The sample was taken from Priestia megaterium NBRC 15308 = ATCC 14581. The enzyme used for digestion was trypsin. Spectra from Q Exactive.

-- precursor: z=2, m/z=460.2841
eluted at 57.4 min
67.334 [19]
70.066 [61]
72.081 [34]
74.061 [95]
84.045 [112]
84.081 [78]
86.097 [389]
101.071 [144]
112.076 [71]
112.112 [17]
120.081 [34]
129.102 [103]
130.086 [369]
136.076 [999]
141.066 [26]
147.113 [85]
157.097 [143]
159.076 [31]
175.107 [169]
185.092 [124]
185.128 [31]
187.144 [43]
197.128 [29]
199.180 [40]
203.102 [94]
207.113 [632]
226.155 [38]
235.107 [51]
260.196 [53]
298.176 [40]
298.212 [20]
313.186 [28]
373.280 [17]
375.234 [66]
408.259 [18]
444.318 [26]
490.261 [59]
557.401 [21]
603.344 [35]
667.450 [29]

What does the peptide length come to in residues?
A total of 8 residues.

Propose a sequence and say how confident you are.
AYQLAILK - very strong

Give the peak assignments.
[(84.045, "Q-NH3 immonium"), (84.081, "K-NH3 immonium"), (86.097, "L/I immonium"), (101.071, "Q immonium"), (129.102, "y1-H2O"), (130.086, "y1-NH3"), (136.076, "Y immonium"), (147.113, "y1"), (185.128, "LA internal"), (207.113, "a2"), (235.107, "b2"), (260.196, "y2"), (298.212, "LAI internal"), (313.186, "QLA internal"), (373.280, "y3"), (444.318, "y4"), (557.401, "y5")]

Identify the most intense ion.
m/z 136.076: Y immonium, the immonium ion of tyrosine.

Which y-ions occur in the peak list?
y1, y2, y3, y4 and y5.